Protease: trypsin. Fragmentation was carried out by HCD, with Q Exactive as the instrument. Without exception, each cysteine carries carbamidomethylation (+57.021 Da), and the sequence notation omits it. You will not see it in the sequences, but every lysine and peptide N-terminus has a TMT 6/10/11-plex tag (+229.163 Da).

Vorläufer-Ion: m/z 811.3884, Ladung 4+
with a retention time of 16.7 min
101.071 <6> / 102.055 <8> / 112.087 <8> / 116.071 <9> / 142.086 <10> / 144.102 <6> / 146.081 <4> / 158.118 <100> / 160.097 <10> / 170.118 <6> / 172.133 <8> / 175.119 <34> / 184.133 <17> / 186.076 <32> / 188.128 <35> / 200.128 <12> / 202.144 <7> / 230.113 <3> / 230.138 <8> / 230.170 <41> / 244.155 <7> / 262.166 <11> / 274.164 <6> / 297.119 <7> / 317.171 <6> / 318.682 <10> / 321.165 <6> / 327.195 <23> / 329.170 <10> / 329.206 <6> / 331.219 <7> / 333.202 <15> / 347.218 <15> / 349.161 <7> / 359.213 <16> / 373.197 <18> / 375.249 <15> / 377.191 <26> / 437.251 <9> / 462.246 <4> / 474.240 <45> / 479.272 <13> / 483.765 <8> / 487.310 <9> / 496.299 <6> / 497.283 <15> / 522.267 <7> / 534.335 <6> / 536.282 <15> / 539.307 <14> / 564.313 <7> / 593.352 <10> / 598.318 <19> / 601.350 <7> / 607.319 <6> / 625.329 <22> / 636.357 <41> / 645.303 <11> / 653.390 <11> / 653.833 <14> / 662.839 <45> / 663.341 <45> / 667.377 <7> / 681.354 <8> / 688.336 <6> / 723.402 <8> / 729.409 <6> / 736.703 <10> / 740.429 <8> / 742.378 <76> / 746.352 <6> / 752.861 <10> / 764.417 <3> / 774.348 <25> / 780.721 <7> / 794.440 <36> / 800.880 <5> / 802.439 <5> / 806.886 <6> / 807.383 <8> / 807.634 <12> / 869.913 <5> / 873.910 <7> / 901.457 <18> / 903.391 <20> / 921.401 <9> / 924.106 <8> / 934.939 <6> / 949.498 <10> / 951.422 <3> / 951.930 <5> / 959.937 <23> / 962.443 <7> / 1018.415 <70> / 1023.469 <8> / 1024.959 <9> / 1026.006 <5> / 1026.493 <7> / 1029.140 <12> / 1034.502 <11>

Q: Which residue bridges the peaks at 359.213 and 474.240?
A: A residue mass of 115.027, that of aspartate (D), matches the observed gap of 115.027.

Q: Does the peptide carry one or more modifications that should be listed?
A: The answer is no.

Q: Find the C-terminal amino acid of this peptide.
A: That is arginine (R).

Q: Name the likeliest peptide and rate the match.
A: EDGNEEDKENQGDETQGQQPPQRR
Assignment confidence: 99%

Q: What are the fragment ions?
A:
101.071  immonium Q
102.055  immonium E
112.087  immonium R-NH3
175.119  y1
230.113  TQ internal
230.170  tag ion
318.682  y5-NH3(2+)
327.195  y5(2+)
331.219  y2
359.213  b1
474.240  b2
479.272  PPQR internal
483.765  y8(2+)
487.310  KE internal
539.307  y4-NH3
598.318  y10(2+)
601.350  KEN internal
636.357  y5-NH3
645.303  b4
653.390  y5
653.833  y11-H2O(2+)
662.839  y11(2+)
663.341  y11(2+) isotope
688.336  b8(2+)
729.409  KENQ internal
742.378  y17(3+)
746.352  a5
752.861  b9(2+)
764.417  y6-NH3
774.348  b5
780.721  y18(3+)
800.880  b10-H2O(2+)
806.886  parent-H2O(4+)
869.913  y15(2+)
873.910  b11(2+)
903.391  b6
949.498  y8-NH3
951.422  b13-NH3(2+)
951.930  b13-NH3(2+) isotope
959.937  b13(2+)
1018.415  b7
1023.469  b23(3+)